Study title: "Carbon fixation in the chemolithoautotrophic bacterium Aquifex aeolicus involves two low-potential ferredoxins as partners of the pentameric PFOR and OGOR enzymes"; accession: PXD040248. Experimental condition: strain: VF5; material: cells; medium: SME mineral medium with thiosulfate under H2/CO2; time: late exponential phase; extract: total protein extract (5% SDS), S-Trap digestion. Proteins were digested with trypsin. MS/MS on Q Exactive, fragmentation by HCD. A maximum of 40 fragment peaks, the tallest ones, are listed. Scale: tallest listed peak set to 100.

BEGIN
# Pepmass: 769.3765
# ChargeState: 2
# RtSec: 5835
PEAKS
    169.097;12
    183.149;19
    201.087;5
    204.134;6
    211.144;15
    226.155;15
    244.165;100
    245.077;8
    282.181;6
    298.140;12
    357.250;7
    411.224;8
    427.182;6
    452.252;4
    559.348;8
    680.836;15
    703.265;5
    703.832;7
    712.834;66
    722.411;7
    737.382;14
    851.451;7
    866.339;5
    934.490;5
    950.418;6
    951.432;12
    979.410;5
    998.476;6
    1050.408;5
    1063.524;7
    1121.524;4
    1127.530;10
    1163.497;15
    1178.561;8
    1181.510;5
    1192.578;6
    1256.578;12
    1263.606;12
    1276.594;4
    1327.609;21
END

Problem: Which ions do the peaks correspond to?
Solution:
PA internal	169.097
a2	183.149
AE internal	201.087
b2	211.144
y2-H2O	226.155
y2	244.165
b3	282.181
PAE internal	298.140
y3	357.250
b4	411.224
PAEE internal	427.182
y5	559.348
y12-CH4SO++	680.836
PAEEM[+15.9949]E internal	703.265
y12-H2O++	703.832
y12++	712.834
y6	722.411
precursor-CH4SO++	737.382
y7	851.451
y8-CH4SO	934.490
b8	979.410
y9	1127.530
b10-H2O	1163.497
b10	1181.510
y10-CH4SO	1192.578
y10	1256.578
y11-CH4SO	1263.606
y11	1327.609

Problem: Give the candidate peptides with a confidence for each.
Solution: LPAEEM[+15.9949]EYTTLPK
P(correct): 0.99

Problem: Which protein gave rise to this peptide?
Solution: Fructose-1,6-bisphosphate aldolase/phosphatase (fbp, O67659), residues 340 to 352.

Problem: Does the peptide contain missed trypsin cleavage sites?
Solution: None present.